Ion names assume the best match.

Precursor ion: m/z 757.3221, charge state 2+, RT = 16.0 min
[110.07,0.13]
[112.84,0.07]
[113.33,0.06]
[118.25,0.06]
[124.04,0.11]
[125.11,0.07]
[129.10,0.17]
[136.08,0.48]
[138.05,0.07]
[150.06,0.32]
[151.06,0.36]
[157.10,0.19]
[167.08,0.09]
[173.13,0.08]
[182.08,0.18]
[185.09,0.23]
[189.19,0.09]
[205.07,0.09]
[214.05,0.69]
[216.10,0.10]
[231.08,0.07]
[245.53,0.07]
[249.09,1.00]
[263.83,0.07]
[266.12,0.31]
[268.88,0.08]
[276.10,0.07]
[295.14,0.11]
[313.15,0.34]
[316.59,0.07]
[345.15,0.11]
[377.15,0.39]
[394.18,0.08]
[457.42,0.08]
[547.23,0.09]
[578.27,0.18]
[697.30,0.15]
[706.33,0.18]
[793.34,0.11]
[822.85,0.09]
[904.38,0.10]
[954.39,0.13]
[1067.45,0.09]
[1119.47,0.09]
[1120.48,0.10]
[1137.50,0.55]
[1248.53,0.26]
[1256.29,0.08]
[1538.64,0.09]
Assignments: 182.08 = y1+, 345.15 = y2+, 697.30 = y5+, 1137.50 = y9+, 249.09 = b2+, 377.15 = b3+, 954.39 = b8+, 1119.47 = y9-H2O+, 1120.48 = y9-NH3+, 1248.53 = y10-NH3+, 185.09 = b2-CH4SO+, 231.08 = b2-H2O+, 313.15 = b3-CH4SO+, 216.10 = int. SQ, 276.10 = int. M[+15.9949]Q, 578.27 = int. PSQQH, 706.33 = int. PSQQHQ, 110.07 = imm. H, 136.08 = imm. Y
Match: TM[+15.9949]QPSQQHQSYY
Est. probability: 0.99
Other contenders: -
Modified residues: oxidation on M2
Monoisotopic mass: 1512.6303 Da
Precursor error: -0.5 ppm
Protein match: Uncharacterized protein LOC103510441 isoform X1 (LOC103510441, A0A1S3D320)
Residues: 253-264
Species: Diaphorina citri
Neutral mass: 1512.630 Da
Order not fixed by the main ion series: T1-M2, P4-Q7, Q9-S10

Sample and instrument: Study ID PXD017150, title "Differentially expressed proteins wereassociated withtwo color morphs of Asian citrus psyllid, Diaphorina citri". The analysed material came from Diaphorina citri. Digested with trypsin. For these measurements the instrument was Q Exactive.